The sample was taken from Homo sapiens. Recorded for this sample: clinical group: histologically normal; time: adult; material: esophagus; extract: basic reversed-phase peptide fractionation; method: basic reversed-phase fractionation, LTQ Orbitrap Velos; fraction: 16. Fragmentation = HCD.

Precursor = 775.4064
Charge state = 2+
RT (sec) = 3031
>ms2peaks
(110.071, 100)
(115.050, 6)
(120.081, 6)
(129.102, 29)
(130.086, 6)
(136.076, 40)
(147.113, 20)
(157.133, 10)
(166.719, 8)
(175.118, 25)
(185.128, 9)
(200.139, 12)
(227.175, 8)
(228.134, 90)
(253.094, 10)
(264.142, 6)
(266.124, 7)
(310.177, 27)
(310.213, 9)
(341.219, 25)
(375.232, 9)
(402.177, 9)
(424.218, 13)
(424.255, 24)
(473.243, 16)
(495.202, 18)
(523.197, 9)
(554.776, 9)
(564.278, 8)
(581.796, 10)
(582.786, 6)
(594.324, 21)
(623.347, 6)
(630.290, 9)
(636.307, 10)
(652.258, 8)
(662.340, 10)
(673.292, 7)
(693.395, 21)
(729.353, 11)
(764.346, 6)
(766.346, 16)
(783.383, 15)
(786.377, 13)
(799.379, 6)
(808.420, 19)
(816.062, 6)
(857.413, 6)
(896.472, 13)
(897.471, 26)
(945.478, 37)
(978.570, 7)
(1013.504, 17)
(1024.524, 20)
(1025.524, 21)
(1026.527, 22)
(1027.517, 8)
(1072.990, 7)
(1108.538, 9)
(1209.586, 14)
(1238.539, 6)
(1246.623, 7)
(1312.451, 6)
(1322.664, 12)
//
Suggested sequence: (+43.01)-AILTYHDVGLNYK (confidence 99%)
Mods: carbamylation on the N-terminus | Formula: C71H108N18O21 | Monoisotopic mass: 1548.7936 Da | Precursor mass error: +3.0 ppm | Intensity explained: 60% | Cleavages seen: 12 of 12 | Source protein: Protein NDRG2 (NDRG2, Q9UN36) | Position in protein: 64-76 | Species: Homo sapiens | Order not shown by the fragments: none
Assignments: Imm-H (110.07) | b1 (115.05) | y1-H2O (129.10) | y1-NH3 (130.09) | Imm-Y (136.08) | y1 (147.11) | a2 (200.14) | int(IL) (227.18) | b2 (228.13) | int(HD) (253.09) | y2 (310.18) | b3 (341.22) | int(TYH) (402.18) | y3 (424.22) | b4-H2O (424.26) | y8++ (473.24) | y9++ (554.78) | y5 (594.32) | y6 (693.40) | y7 (808.42) | b7 (857.41) | y8 (945.48) | b9 (1013.50) | y9 (1108.54) | y10 (1209.59) | y11 (1322.66)